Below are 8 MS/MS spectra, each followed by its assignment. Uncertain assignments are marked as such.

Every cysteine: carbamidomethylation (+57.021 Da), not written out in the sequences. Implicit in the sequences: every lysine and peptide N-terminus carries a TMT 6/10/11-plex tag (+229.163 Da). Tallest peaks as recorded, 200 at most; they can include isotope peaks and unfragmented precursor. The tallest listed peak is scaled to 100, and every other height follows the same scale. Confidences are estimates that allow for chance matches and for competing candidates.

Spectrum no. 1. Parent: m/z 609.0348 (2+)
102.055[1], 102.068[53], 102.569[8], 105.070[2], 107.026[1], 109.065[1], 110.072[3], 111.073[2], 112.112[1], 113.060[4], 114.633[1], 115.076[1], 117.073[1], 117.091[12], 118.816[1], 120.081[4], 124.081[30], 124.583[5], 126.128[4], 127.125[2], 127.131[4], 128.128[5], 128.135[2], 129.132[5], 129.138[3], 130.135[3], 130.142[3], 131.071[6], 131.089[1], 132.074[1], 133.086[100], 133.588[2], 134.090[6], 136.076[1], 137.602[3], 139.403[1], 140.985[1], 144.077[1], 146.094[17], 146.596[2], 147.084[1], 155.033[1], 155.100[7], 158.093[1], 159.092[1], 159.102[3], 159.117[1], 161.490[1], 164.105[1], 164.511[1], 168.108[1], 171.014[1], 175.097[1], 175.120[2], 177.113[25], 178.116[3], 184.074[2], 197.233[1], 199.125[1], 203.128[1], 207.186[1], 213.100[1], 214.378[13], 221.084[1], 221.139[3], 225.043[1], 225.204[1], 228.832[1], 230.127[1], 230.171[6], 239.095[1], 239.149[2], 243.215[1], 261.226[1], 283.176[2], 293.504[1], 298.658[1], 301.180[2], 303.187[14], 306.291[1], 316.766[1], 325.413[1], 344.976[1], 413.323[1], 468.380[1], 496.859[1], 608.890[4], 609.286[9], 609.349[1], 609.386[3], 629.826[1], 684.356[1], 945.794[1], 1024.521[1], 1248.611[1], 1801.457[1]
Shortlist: unassigned

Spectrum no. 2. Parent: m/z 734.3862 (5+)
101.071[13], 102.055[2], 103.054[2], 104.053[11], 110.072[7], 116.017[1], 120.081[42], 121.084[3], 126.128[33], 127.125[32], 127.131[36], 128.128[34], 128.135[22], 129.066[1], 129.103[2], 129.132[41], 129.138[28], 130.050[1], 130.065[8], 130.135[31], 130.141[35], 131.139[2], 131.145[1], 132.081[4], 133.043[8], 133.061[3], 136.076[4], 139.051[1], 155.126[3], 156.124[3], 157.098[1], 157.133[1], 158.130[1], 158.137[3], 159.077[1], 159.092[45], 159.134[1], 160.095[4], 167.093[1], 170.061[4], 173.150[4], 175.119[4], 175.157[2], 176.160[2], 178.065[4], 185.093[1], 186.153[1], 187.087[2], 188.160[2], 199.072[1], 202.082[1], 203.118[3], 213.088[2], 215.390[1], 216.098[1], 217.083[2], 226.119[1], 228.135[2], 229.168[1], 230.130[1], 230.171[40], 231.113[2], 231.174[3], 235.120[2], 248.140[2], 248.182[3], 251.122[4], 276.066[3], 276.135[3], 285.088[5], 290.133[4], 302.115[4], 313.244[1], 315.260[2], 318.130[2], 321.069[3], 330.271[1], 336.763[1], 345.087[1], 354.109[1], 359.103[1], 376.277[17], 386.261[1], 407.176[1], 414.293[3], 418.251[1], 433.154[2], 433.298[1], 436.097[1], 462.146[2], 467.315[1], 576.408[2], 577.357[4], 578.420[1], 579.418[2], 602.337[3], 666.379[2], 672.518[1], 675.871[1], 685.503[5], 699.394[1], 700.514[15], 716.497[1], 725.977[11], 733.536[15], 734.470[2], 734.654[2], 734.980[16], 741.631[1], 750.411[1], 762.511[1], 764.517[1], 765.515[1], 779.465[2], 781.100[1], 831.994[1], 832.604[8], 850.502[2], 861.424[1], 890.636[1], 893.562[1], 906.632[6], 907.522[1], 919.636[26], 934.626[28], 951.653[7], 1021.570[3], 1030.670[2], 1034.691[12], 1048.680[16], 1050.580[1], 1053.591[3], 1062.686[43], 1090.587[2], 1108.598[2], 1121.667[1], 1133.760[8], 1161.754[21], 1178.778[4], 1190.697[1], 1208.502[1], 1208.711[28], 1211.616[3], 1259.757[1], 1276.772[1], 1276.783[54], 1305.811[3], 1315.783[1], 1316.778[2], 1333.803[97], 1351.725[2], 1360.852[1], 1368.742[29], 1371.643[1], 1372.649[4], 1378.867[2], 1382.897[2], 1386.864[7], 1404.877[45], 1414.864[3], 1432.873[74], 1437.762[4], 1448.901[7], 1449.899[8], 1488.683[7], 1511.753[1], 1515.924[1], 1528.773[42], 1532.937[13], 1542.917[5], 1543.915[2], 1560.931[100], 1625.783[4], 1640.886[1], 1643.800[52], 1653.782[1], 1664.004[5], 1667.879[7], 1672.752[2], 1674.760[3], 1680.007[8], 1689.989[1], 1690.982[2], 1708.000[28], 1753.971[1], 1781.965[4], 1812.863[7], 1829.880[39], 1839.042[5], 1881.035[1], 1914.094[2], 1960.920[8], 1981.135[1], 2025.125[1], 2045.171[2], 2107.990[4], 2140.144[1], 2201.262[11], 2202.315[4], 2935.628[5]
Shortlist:
1) LKPHQVDGVQFMWDCCCESVKK, probability 99%
Interpreted peaks: 101.071 imm. Q, 102.055 imm. E, 104.053 imm. M, 110.072 imm. H, 120.081 imm. F, 121.084 imm. F isotope, 126.128 reporter ion, 127.125 reporter ion, 127.131 reporter ion, 128.128 reporter ion, 128.135 reporter ion, 129.103 internal GV-28, 129.132 reporter ion, 129.138 reporter ion, 130.135 reporter ion, 130.141 reporter ion, 131.139 reporter ion, 131.145 reporter ion, 133.043 imm. C(cam), 157.098 internal GV, 159.092 imm. W, 160.095 imm. W isotope, 199.072 internal ES-18, 217.083 internal ES, 228.135 internal QV, 230.171 whole tag, 231.174 whole tag isotope, 235.120 internal PH, 248.140 internal QF-28, 276.066 internal DC, 276.135 internal QF, 290.133 internal MW-28, 302.115 internal WD, 315.260 a1, 318.130 internal MW, 321.069 internal CC, 376.277 y1, 407.176 internal QFM, 433.154 internal MWD, 436.097 internal DCC, 462.146 internal WDC, 672.518 a2, 675.871 y7-18(2+), 700.514 b2, 832.604 y3, 906.632 a4, 919.636 y4, 934.626 b4, 1030.670 y5-18, 1034.691 a5, 1048.680 y5, 1062.686 b5, 1133.760 a6, 1161.754 b6, 1190.697 y6-18, 1208.711 y6, 1259.757 b7-17, 1276.783 b7, 1305.811 a8, 1315.783 b8-18, 1316.778 b8-17, 1333.803 b8, 1351.725 y7-17, 1368.742 y7, 1404.877 a9, 1414.864 b9-18, 1432.873 b9, 1511.753 y8-17, 1528.773 y8, 1532.937 a10, 1542.917 b10-18, 1543.915 b10-18 isotope, 1560.931 b10, 1625.783 y9-18, 1643.800 y9, 1680.007 a11, 1689.989 b11-18, 1690.982 b11-17, 1708.000 b11, 1812.863 y10-17, 1829.880 y10, 1839.042 b12, 1960.920 y11, 2025.125 b13, 2107.990 y12, 2140.144 b14

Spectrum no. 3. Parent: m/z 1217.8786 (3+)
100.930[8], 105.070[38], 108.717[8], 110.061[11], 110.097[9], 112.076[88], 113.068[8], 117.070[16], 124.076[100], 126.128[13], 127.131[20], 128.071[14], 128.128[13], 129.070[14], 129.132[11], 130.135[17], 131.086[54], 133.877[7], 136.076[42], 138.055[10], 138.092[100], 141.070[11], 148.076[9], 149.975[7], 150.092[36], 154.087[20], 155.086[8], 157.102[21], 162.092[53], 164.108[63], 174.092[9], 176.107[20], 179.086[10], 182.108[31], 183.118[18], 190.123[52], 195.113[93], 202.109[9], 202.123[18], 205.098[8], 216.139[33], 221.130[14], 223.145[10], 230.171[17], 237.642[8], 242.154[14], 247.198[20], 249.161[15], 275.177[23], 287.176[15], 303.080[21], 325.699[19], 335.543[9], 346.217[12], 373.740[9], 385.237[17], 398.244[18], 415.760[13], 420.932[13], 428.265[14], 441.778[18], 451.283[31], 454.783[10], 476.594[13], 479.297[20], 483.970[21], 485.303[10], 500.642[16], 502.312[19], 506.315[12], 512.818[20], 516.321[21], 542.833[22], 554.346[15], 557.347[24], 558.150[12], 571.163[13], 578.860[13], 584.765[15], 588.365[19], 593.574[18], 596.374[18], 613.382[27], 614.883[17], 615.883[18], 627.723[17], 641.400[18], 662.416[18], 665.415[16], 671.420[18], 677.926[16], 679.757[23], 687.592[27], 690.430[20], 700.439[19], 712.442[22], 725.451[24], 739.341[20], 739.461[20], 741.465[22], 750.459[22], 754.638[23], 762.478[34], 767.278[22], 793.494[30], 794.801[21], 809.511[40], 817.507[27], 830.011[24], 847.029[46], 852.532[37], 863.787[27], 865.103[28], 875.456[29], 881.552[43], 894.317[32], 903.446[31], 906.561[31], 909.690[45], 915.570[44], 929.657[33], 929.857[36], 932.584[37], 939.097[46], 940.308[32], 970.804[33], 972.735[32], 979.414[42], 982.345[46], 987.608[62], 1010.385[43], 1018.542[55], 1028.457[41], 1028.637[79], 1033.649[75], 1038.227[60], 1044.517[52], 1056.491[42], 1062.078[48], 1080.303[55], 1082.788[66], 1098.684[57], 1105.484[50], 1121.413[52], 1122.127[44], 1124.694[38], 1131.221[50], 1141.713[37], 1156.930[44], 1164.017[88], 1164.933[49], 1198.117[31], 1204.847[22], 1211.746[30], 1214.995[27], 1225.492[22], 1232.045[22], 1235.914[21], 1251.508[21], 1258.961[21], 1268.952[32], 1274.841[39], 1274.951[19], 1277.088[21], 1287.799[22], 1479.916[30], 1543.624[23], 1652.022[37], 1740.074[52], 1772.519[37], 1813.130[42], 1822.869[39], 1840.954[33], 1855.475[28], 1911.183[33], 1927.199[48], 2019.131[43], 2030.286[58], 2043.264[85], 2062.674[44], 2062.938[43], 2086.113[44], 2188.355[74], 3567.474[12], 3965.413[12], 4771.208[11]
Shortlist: none found

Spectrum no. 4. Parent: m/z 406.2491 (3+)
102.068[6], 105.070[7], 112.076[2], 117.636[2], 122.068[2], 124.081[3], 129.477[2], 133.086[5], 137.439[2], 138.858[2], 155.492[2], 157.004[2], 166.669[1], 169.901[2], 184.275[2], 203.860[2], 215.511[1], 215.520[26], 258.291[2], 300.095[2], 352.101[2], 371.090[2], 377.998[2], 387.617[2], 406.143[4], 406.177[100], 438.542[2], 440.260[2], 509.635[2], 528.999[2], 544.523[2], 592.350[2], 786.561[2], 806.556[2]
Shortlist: no reliable match

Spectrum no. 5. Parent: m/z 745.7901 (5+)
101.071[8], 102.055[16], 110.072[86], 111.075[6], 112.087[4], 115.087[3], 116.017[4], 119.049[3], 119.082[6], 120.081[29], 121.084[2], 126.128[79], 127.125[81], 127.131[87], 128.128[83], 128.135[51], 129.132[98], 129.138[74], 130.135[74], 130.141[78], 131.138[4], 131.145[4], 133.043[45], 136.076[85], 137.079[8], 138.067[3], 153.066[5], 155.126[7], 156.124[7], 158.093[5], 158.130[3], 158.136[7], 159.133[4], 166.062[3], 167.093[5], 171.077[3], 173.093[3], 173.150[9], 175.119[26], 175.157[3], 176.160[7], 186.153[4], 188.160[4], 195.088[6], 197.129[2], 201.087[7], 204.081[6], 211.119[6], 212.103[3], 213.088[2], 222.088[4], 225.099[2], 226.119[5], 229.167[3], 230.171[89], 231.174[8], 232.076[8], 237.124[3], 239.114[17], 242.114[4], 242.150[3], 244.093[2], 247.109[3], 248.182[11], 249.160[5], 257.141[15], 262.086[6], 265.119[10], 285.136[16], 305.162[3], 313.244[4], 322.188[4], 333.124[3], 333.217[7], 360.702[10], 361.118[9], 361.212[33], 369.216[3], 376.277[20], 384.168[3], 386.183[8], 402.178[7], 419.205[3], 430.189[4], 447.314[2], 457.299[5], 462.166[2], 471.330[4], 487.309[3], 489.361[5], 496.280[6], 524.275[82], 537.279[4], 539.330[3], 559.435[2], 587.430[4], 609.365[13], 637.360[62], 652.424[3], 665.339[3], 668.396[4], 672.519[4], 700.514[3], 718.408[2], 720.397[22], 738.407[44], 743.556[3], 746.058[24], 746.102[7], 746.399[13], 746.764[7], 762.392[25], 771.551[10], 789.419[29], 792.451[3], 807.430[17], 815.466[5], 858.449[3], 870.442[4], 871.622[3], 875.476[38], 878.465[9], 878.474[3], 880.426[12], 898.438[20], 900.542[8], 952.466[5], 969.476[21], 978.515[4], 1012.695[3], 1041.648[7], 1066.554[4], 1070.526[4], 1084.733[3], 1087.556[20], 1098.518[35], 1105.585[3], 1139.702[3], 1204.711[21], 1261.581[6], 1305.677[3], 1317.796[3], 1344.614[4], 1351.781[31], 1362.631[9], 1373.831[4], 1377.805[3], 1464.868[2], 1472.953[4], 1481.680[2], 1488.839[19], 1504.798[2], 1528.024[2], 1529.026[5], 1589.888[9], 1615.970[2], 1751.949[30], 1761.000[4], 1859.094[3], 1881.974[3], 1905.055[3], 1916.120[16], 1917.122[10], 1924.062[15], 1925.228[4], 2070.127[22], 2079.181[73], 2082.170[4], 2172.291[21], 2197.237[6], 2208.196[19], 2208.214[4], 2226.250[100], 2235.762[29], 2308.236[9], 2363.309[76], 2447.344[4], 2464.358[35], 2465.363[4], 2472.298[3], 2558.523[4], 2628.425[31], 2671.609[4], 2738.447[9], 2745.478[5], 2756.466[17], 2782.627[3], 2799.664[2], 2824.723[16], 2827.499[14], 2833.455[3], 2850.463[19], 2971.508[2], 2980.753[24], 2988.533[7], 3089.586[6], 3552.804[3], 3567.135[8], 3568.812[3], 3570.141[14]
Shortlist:
1) MYITCAEYTHFYGGKKPDLPQTNFR, probability 99%
Interpreted peaks: 101.071 imm. Q, 102.055 imm. E, 110.072 imm. H, 111.075 imm. H isotope, 112.087 imm. R-17, 120.081 imm. F, 121.084 imm. F isotope, 126.128 reporter ion, 127.125 reporter ion, 127.131 reporter ion, 128.128 reporter ion, 128.135 reporter ion, 129.132 reporter ion, 129.138 reporter ion, 130.135 reporter ion, 130.141 reporter ion, 131.138 reporter ion, 131.145 reporter ion, 133.043 imm. C(cam), 136.076 imm. Y, 137.079 imm. Y isotope, 158.093 y1-17, 173.093 internal AE-28, 175.119 y1, 201.087 internal AE, 204.081 internal CA-28, 211.119 internal TH-28, 213.088 internal PD, 226.119 internal PQ, 230.171 whole tag, 231.174 whole tag isotope, 232.076 internal CA, 237.124 internal YT-28, 239.114 internal TH, 247.109 internal YT-18, 257.141 internal HF-28, 262.086 internal TC, 265.119 internal YT, 285.136 internal HF, 305.162 y2-17, 322.188 y2, 333.124 internal TCA, 333.217 a1, 361.118 internal CAE, 361.212 b1, 384.168 internal YTH-18, 386.183 internal THF, 402.178 internal YTH, 419.205 y3-17, 462.166 internal TCAE, 496.280 a2, 524.275 b2, 537.279 y4, 609.365 a3, 637.360 b3, 665.339 y5, 720.397 b4-18, 738.407 b4, 762.392 y6, 858.449 y7-17, 870.442 a5, 875.476 y7, 880.426 b5-18, 898.438 b5, 969.476 b6, 1070.526 y9-17, 1087.556 y9, 1098.518 b7, 1261.581 b8, 1344.614 b9-18, 1362.631 b9, 1481.680 b10-18, 1859.094 y12, 1916.120 y13, 1917.122 y13 isotope, 2079.181 y14, 2226.250 y15, 2363.309 y16, 2447.344 y17-17, 2464.358 y17, 2465.363 y17 isotope, 2738.447 y19-18, 2756.466 y19, 2827.499 y20, 2833.455 b18-17, 2850.463 b18

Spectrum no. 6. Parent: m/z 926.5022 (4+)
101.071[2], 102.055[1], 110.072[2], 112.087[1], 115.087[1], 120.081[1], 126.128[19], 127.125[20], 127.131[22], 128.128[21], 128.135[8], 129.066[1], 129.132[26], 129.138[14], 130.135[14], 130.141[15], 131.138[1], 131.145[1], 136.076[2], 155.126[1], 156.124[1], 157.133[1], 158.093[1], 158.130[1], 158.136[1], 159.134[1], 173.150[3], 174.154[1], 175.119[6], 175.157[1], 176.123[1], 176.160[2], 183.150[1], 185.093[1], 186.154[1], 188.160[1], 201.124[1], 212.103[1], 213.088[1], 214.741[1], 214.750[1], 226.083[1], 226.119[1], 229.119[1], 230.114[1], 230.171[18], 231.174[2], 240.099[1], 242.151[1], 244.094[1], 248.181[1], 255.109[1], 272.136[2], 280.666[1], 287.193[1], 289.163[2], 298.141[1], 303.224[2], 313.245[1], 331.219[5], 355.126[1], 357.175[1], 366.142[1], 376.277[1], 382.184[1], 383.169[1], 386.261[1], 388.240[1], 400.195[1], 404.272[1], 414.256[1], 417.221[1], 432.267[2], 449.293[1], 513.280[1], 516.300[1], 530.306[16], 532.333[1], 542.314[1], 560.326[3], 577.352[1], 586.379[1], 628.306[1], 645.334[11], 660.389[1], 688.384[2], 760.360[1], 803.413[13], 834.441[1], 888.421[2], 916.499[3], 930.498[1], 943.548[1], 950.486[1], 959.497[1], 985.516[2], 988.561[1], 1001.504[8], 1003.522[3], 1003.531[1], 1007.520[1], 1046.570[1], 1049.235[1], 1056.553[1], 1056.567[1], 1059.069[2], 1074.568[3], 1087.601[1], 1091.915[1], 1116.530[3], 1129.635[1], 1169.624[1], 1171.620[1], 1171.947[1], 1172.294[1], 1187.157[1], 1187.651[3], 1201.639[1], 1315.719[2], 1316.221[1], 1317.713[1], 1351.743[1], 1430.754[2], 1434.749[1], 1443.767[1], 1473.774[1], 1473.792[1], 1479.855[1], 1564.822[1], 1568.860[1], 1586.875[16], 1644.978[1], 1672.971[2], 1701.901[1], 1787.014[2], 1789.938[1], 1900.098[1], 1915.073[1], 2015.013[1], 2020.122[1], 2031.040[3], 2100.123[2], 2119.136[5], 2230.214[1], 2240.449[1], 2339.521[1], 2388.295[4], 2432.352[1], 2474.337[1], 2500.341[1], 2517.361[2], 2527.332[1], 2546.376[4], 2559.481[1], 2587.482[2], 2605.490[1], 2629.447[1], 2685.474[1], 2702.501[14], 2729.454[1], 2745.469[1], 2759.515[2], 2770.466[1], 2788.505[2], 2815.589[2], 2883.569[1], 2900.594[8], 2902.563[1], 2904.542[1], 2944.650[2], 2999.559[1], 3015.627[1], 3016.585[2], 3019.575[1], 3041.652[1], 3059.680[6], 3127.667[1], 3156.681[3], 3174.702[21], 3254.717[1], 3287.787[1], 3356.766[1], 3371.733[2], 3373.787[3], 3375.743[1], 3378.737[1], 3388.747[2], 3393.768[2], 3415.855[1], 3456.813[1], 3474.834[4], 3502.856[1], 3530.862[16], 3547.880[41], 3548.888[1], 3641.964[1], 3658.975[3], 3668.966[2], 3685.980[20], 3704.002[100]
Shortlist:
1) TTQQDLSALQKNQSDLKDLQDDIQNR, probability 99%
Interpreted peaks: 101.071 imm. Q, 112.087 imm. R-17, 126.128 reporter ion, 127.125 reporter ion, 127.131 reporter ion, 128.128 reporter ion, 128.135 reporter ion, 129.132 reporter ion, 129.138 reporter ion, 130.135 reporter ion, 130.141 reporter ion, 131.138 reporter ion, 131.145 reporter ion, 158.093 y1-17, 175.119 y1, 176.123 y1 isotope, 230.171 whole tag, 231.174 whole tag isotope, 272.136 y2-17, 289.163 y2, 303.224 a1, 331.219 b1, 400.195 y3-17, 404.272 a2, 414.256 b2-18, 417.221 y3, 432.267 b2, 513.280 y4-17, 530.306 y4, 532.333 a3, 542.314 b3-18, 560.326 b3, 586.379 internal DLK, 628.306 y5-17, 645.334 y5, 660.389 a4, 688.384 b4, 760.360 y6, 803.413 b5, 888.421 y7, 916.499 b6, 950.486 y14-17(2+), 985.516 b7-18, 1001.504 y8, 1003.522 b7, 1046.570 a8, 1056.553 b8-18, 1059.069 b15(2+), 1074.568 b8, 1116.530 y9, 1187.651 b9, 1315.719 b10, 1351.743 b18(2+), 1473.792 y10, 1568.860 y11-18, 1586.875 y11, 1644.978 a11, 1672.971 b11, 1701.901 y12, 1787.014 b12, 1915.073 b13, 2031.040 y15, 2100.123 b15-17, 2230.214 b16, 2388.295 y16, 2559.481 a17, 2587.482 b17, 2629.447 y18, 2685.474 b18-17, 2702.501 b18, 2770.466 y20-17, 2815.589 b19, 2883.569 y21-17, 2900.594 y21, 3015.627 y22, 3041.652 b21-17, 3156.681 b22-17, 3254.717 y24-17

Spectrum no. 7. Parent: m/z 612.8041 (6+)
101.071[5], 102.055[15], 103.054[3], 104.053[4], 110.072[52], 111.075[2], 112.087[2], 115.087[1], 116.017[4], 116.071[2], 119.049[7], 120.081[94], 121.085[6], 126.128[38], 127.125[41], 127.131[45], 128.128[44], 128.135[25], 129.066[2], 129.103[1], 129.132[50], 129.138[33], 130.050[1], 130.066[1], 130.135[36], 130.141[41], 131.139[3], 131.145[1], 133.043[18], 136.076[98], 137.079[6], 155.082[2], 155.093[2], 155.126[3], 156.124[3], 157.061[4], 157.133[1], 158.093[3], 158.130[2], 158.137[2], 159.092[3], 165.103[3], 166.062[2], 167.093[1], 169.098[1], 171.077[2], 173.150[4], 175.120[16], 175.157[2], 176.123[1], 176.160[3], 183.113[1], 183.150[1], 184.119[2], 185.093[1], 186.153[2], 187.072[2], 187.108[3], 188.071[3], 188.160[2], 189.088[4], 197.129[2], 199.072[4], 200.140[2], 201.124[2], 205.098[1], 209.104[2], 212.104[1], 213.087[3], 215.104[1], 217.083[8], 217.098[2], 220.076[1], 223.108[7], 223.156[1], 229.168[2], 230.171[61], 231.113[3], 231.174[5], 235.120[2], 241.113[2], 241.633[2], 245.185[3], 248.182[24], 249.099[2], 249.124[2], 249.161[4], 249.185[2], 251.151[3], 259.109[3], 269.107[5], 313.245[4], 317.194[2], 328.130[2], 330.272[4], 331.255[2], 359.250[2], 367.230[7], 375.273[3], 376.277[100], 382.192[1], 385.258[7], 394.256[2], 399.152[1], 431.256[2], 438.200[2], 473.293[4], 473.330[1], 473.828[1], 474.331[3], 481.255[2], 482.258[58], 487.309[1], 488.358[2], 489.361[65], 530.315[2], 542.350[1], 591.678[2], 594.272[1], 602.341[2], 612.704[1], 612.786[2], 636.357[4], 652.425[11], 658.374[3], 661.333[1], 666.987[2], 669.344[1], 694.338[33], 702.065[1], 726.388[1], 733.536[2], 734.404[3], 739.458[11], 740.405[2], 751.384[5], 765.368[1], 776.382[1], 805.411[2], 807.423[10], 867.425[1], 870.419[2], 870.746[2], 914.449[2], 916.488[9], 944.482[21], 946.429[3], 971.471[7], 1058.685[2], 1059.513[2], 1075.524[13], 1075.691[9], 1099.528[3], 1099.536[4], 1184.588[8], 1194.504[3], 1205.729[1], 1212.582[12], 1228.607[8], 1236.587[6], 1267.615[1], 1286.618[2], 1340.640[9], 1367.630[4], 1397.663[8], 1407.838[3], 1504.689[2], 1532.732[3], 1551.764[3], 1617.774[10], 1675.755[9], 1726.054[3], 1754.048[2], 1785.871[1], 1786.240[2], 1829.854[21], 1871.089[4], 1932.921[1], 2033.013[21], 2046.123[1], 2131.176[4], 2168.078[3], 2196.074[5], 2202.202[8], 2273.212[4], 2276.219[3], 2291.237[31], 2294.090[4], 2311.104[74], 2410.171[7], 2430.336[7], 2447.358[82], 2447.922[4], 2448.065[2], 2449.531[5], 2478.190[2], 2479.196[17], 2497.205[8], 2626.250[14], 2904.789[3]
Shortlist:
1) HDPDLHMHQGYDKYDVSEFCSYIK, probability 99%
Interpreted peaks: 101.071 imm. Q, 102.055 imm. E, 104.053 imm. M, 110.072 imm. H, 111.075 imm. H isotope, 120.081 imm. F, 121.085 imm. F isotope, 126.128 reporter ion, 127.125 reporter ion, 127.131 reporter ion, 128.128 reporter ion, 128.135 reporter ion, 129.132 reporter ion, 129.138 reporter ion, 130.135 reporter ion, 130.141 reporter ion, 131.139 reporter ion, 131.145 reporter ion, 133.043 imm. C(cam), 136.076 imm. Y, 137.079 imm. Y isotope, 169.098 internal VS-18, 184.119 b1(2+), 185.093 internal DP-28, 187.108 internal VS, 189.088 internal SE-28, 199.072 internal SE-18, 213.087 internal DP, 215.104 internal DV, 217.083 internal SE, 223.156 internal LH-28, 230.171 whole tag, 231.174 whole tag isotope, 241.113 internal HM-28, 241.633 b2(2+), 245.185 y2(2+), 251.151 internal LH, 269.107 internal HM, 359.250 y1-17, 367.230 b1, 376.277 y1, 382.192 internal LHM, 473.293 internal DK, 482.258 b2, 489.361 y2, 594.272 internal PDLHM, 636.357 internal YDK, 652.425 y3, 694.338 b4, 739.458 y4, 751.384 internal DKYD, 807.423 b5, 916.488 a6, 944.482 b6, 1075.524 b7, 1184.588 a8, 1212.582 b8, 1340.640 b9, 1397.663 b10, 1675.755 b12, 2033.013 b13, 2168.078 a14, 2196.074 b14, 2294.090 b15-17, 2311.104 b15, 2410.171 b16, 2479.196 b17-18, 2497.205 b17, 2626.250 b18

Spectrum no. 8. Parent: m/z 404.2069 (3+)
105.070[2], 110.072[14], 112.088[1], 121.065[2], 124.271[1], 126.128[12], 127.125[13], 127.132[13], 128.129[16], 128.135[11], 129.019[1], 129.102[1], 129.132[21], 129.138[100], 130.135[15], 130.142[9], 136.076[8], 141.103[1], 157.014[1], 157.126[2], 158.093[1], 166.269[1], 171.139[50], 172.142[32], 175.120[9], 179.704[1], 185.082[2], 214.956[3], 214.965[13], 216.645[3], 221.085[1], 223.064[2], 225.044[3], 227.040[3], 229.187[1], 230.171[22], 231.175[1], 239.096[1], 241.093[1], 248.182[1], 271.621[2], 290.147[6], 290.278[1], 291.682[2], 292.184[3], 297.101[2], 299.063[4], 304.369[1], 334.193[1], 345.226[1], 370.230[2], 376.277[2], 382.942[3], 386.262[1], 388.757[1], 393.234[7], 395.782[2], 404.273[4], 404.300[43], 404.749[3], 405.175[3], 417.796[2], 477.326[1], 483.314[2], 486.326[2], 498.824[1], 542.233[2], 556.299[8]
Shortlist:
1) YYLHDDR, probability 75%
2) another sequence or form, probability 25%
Interpreted peaks: 110.072 imm. H, 112.088 imm. R-17, 126.128 reporter ion, 127.125 reporter ion, 127.132 reporter ion, 128.129 reporter ion, 128.135 reporter ion, 129.132 reporter ion, 129.138 reporter ion, 130.135 reporter ion, 130.142 reporter ion, 136.076 imm. Y, 158.093 y1-17, 175.120 y1, 230.171 whole tag, 231.175 whole tag isotope, 271.621 y4(2+), 290.147 y2, 393.234 b1, 542.233 y4, 556.299 b2

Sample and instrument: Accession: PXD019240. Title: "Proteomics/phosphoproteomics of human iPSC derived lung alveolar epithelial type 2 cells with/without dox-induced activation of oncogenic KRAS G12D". The biological source of the sample is Homo sapiens. Digestion enzyme: trypsin. Mass spectrometer used: Q Exactive HF-X. These are deconvoluted peaks, so an ion of higher charge, the precursor included, can appear at its 1+ m/z.